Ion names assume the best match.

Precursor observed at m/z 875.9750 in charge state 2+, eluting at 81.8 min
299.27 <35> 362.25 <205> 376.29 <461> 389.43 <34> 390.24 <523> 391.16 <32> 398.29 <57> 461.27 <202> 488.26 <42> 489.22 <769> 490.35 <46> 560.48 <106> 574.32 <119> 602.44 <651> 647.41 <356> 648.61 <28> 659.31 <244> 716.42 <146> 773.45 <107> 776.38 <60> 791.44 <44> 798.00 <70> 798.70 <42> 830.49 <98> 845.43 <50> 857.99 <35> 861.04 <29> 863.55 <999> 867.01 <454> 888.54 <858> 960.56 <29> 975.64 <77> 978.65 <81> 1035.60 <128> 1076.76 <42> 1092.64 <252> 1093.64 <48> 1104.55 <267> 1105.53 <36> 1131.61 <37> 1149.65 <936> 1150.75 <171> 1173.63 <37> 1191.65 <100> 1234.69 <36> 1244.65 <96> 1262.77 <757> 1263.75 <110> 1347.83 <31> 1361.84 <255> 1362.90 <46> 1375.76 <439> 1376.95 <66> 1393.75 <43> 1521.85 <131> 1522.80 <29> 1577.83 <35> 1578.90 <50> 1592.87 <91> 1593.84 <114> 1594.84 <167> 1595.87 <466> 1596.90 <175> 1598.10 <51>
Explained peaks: {"y_1": 376.29, "y_3": 560.48, "y_4": 647.41, "y_5": 776.38, "y_6": 863.55, "y_7": 978.65, "y_8": 1035.60, "y_9": 1092.64, "y_10": 1149.65, "y_11": 1262.77, "y_12": 1361.84, "b_1": 390.24, "b_2": 489.22, "b_3": 602.44, "b_4": 659.31, "b_5": 716.42, "b_6": 773.45, "b_7": 888.54, "b_8": 975.64, "b_9": 1104.55, "b_10": 1191.65, "b_12": 1375.76, "y_7-H2O": 960.56, "y_10-H2O": 1131.61, "b_10-H2O": 1173.63, "b_11-H2O": 1244.65, "a_1": 362.25, "a_2": 461.27, "a_3": 574.32, "a_11": 1234.69, "precursor-H2O++": 867.01, "b_1 M+1": 391.16, "b_2 M+1": 490.35, "y_4 M+1": 648.61, "y_9 M+1": 1093.64, "b_9 M+1": 1105.53, "y_10 M+1": 1150.75, "y_11 M+1": 1263.75, "y_12 M+1": 1362.90, "b_12 M+1": 1376.95}
First choice: [+229.1629]-C[+57.0215]VIGGGDSESAIK[+229.1629] (almost certain)
Mods: a TMT 6/10/11-plex tag on the N-terminus, carbamidomethylation on C1 and a TMT 6/10/11-plex tag on K13
Theoretical neutral mass: 1749.9337 Da
Precursor error: +1.0 ppm
Bonds covered: 11 of 12
From protein: Phosphoglycerate kinase (PGK, A0SNX2)
Species: Paratrimastix pyriformis
Observed mass: 1749.935 Da
Residues the ladder does not order: A11-I12

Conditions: The sample was taken from Paratrimastix pyriformis. Sample conditions: material: cells; tmt channels: differential centrifugation subcellular fractions (LOPIT). Digested with trypsin. Acquired on Orbitrap Fusion with CID. Fragments were measured at unit resolution, so match them within 0.5 m/z.